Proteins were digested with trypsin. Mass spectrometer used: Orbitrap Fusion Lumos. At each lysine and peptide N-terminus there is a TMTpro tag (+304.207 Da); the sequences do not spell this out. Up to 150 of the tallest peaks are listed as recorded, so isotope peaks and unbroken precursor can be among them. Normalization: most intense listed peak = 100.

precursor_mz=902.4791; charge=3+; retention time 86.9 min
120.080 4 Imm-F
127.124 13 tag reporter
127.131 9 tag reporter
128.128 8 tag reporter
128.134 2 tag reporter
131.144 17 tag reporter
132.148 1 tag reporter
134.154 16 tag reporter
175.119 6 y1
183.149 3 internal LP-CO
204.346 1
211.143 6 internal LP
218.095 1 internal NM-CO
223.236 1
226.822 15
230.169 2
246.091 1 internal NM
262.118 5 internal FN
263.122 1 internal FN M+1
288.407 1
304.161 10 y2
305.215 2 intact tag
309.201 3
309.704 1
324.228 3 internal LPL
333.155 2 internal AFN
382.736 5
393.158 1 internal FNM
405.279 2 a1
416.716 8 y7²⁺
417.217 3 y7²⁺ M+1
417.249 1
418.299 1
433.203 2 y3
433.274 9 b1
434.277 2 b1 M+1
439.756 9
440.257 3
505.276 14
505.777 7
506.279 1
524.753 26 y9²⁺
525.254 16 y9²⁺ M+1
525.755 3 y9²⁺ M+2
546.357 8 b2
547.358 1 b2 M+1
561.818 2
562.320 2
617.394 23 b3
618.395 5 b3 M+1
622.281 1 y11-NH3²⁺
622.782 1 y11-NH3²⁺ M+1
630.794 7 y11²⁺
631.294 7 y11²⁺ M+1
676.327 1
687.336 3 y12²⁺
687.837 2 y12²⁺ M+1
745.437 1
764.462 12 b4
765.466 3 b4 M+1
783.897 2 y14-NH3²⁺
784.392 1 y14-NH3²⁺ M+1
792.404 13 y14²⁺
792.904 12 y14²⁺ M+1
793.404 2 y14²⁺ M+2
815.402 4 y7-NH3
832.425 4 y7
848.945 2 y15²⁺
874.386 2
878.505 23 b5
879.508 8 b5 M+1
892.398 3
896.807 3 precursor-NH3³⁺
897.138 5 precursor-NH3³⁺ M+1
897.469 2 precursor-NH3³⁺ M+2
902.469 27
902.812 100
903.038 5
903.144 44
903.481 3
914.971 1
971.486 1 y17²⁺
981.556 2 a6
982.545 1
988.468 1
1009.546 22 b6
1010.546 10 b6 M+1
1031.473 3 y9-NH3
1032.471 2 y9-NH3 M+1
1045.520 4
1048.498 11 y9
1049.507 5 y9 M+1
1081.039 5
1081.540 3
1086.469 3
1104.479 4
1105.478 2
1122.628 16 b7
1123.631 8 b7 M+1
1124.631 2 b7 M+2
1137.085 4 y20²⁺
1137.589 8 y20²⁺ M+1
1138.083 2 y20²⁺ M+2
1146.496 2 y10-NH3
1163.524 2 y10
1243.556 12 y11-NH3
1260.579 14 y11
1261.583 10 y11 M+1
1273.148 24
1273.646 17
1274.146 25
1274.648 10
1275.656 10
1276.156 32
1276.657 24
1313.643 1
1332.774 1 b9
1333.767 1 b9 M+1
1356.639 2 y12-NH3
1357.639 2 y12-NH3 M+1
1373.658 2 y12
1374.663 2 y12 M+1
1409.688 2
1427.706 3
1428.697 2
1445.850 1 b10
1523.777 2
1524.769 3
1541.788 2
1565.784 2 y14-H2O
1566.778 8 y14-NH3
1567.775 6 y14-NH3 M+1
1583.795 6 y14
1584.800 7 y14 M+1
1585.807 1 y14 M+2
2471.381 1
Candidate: QLAFNMLPLLPDSEGSVREER
P(correct): 99%
Other contenders: nothing close
Elemental formula: C112[13C]7H194N30[15N]2O37S | Calculated monoisotopic mass: 2704.4179 Da | Precursor mass error: -0.9 ppm | Observed mass: 2704.415 Da